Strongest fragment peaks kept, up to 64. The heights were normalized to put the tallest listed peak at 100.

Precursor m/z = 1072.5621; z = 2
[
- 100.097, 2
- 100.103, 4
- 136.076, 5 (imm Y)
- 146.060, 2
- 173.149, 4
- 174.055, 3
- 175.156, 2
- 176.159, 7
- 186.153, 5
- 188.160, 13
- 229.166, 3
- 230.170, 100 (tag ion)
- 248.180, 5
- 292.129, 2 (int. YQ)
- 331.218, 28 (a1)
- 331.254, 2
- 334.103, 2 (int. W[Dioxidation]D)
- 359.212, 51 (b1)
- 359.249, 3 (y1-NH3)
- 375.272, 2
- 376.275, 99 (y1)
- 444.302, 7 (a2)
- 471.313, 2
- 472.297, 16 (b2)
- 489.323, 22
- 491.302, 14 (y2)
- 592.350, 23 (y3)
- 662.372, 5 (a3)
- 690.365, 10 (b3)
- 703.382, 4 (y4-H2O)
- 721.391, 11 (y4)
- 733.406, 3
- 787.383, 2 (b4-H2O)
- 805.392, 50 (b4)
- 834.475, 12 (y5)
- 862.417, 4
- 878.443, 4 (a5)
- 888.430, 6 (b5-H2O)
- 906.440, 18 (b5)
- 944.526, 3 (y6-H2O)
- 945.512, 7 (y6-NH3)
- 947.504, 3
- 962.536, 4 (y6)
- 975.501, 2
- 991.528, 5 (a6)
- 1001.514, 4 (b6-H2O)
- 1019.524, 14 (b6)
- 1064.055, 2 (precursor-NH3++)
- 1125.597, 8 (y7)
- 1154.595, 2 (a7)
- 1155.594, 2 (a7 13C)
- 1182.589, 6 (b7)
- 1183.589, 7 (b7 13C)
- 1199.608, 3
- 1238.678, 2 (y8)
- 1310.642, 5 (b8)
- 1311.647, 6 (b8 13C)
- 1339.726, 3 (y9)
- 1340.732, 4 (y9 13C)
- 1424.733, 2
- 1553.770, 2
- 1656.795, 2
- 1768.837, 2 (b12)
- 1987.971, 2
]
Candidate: [TMT6plex]-ELW[Dioxidation]DTLYQLETDK[TMT6plex] (0.90)
Molecular formula: C91[13C]8H152N18[15N]2O32
Precursor error: +0.3 ppm
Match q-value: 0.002
Neutral mass: 2143.110 Da

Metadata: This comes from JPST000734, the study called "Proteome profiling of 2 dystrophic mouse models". The sample comes from Mus musculus. Experimental condition: strain: C57BL/6 background; material: tibialis anterior muscle; health: mixed: healthy and Duchenne muscular dystrophy models; time: 16 weeks of age; multiplexed genotypes: wild type, mdx, mdx52 (3 mice each); fraction: IEF fraction 11. Digest: trypsin. Peptides were fragmented with HCD and the spectra were recorded on Q Exactive.